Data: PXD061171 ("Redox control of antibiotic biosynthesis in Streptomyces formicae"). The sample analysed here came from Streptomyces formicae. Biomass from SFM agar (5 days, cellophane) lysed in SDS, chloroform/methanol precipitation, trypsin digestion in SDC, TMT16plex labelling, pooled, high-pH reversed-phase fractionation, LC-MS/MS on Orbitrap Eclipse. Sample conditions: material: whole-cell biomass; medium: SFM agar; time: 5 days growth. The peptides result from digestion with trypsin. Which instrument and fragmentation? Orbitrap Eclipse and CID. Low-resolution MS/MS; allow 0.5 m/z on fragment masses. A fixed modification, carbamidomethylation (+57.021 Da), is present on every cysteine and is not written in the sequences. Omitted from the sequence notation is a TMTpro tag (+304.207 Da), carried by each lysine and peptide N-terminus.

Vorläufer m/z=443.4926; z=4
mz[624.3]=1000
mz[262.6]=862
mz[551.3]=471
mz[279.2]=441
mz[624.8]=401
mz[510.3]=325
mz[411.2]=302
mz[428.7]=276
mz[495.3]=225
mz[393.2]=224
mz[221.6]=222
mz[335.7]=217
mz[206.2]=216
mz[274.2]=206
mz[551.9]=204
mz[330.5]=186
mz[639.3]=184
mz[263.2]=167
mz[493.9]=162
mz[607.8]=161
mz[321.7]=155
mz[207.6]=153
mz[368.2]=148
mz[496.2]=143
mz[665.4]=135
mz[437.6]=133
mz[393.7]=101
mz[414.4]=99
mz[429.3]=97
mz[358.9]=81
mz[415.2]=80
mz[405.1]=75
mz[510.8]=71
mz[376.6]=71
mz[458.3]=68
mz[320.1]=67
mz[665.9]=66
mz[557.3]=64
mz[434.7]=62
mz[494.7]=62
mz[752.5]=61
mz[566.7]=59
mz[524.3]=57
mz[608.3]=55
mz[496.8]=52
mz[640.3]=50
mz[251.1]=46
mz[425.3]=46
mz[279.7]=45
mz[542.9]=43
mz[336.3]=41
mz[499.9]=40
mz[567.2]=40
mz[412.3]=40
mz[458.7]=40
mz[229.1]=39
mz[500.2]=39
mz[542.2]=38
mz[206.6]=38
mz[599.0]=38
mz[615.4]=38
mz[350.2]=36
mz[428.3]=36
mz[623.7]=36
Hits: {"HDLDAYLDLHVR": "99%"}
Modified residues: only the fixed ones; Mass error: +1.6 ppm; Explained intensity: 62%; Bonds covered: 10 of 11; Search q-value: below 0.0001; From protein: Chaperone protein HscA (KY5_6293c, A0A291QHW6); Neutral mass: 1769.941 Da
Explained peaks:
274.2,y2
411.2,y3
206.2,y3²⁺
524.3,y4
262.6,y4²⁺
639.3,y5
752.5,y6
458.3,y7²⁺
493.9,y8²⁺
551.3,y9²⁺
607.8,y10²⁺
665.4,y11²⁺
221.6,b1²⁺
557.3,b2
279.2,b2²⁺
335.7,b3²⁺
428.7,b5²⁺
510.3,b6²⁺
624.3,b8²⁺
414.4,a1
393.2,b4²⁺ or y3-H2O
412.3,y3 iso1
640.3,y5 iso1